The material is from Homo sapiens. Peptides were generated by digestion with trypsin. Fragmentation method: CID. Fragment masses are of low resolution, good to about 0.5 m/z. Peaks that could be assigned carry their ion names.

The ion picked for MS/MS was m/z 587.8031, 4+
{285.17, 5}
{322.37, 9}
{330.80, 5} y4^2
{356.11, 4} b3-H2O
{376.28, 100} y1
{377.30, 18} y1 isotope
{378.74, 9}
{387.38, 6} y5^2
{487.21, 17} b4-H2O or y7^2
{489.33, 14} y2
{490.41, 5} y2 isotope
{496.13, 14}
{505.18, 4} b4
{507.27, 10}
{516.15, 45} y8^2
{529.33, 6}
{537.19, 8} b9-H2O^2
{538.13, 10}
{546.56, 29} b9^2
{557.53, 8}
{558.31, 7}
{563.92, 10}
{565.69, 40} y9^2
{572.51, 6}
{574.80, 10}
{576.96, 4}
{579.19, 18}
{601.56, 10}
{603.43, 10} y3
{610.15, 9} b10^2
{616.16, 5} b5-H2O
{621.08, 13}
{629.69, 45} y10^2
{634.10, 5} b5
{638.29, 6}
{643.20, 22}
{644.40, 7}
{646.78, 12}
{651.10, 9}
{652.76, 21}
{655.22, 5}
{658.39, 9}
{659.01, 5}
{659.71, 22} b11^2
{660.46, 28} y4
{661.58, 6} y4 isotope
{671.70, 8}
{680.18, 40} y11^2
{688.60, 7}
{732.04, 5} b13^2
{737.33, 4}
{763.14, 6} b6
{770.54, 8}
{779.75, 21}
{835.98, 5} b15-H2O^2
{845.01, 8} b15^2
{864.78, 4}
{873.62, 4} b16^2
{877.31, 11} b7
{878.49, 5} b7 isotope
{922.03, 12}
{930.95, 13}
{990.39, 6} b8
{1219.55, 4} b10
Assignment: EDEMEENLTQVGSILGNLK[+229.1629] - 99%
Elemental formula: C96[13C]4H167N24[15N]O37S | Calculated monoisotopic mass: 2347.1780 Da | Cleavages seen: 14 of 18 | Order not shown by the fragments: E1-M4, G12-S13